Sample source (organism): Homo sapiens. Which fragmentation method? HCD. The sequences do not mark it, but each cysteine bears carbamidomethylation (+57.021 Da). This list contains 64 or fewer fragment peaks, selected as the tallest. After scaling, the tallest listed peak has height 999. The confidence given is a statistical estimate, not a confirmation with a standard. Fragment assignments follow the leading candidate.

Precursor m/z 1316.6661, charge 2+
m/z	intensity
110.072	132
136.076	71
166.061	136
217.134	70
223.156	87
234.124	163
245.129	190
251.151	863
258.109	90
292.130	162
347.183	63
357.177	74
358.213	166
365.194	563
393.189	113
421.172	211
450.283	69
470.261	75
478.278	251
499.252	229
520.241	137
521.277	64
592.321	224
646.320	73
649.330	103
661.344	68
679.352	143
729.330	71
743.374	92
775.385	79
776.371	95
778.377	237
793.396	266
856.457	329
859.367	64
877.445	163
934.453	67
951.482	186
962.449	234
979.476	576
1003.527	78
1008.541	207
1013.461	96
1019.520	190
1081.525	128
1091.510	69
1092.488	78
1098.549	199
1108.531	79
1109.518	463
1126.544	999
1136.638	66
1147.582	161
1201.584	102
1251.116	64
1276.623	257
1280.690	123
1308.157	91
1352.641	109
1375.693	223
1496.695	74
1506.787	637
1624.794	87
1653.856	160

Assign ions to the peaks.
110.072 = Imm-H, 136.076 = Imm-Y, 217.134 = internal-FP-CO, 223.156 = a2, 245.129 = internal-FP, 251.151 = b2, 258.109 = internal-QE, 292.130 = internal-YQ, 347.183 = b3-H2O, 357.177 = internal-QEV, 358.213 = internal-PFI, 365.194 = b3, 421.172 = internal-YQE, 450.283 = a4, 470.261 = y4-H2O, 478.278 = b4, 499.252 = internal-PEGSK, 520.241 = internal-YQEV, 521.277 = internal-PFIY, 592.321 = b5, 661.344 = b6-H2O, 679.352 = b6, 775.385 = b7-H2O, 776.371 = b7-NH3, 778.377 = internal-PFIYQE, 793.396 = b7, 951.482 = a8, 962.449 = b8-NH3, 979.476 = b8, 1008.541 = y8, 1098.549 = a9, 1108.531 = b9-H2O, 1109.518 = b9-NH3, 1126.544 = b9, 1136.638 = y9, 1201.584 = b20++, 1251.116 = b21++, 1280.690 = y11, 1308.157 = prec-NH3++, 1352.641 = b11, 1496.695 = b13, 1506.787 = y13, 1624.794 = b14, 1653.856 = y14

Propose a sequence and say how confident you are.
LHNLNSNWFPEGSKPFIYQEVI
Confidence in the match: secure
Not ruled out: n/a

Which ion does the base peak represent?
The m/z 1126.544 peak is b9, meaning the first 9 residues (LHNLNSNWF), charge 1+.

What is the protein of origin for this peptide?
Alpha-amylase 1A (AMY1A, P0DUB6), residues 229 to 250 (other genes whose proteins hold it: 2).